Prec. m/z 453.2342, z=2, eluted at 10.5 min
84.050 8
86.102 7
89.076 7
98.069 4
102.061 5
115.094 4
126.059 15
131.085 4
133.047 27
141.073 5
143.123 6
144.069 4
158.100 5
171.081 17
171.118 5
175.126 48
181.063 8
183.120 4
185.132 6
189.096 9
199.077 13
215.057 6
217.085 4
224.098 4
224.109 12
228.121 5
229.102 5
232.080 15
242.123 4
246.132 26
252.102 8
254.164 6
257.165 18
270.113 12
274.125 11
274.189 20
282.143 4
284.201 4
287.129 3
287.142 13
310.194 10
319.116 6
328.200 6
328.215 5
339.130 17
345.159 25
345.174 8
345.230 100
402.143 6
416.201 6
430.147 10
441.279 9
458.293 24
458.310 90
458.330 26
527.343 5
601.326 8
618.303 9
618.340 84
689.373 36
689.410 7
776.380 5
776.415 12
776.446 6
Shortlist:
1) ESAC[Carbamidomethyl]LAVR (prob. 0.99)
PTMs: carbamidomethylation on C4
Molecular formula: C36H64N12O13S
Share of listed intensity explained: 51%
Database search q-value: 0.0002
From protein: Cytosol aminopeptidase (pepA, O25294)
Taxon: Helicobacter pylori
Precursor neutral mass: 904.454 Da
What each peak is: 185.132 (internal-LA), 217.085 (b2), 257.165 (y2-NH3), 270.113 (b3-H2O), 274.125 (internal-C[Carbamidomethyl]L), 274.189 (y2), 284.201 (internal-LAV), 328.200 (y3-NH3), 345.159 (internal-AC[Carbamidomethyl]L), 345.230 (y3), 416.201 (internal-AC[Carbamidomethyl]LA), 430.147 (b4-H2O), 441.279 (y4-NH3), 458.310 (y4), 601.326 (y5-NH3), 618.340 (y5), 689.373 (y6), 776.415 (y7)

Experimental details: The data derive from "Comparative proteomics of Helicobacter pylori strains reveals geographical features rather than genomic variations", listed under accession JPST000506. Proteins were proteolysed with trypsin.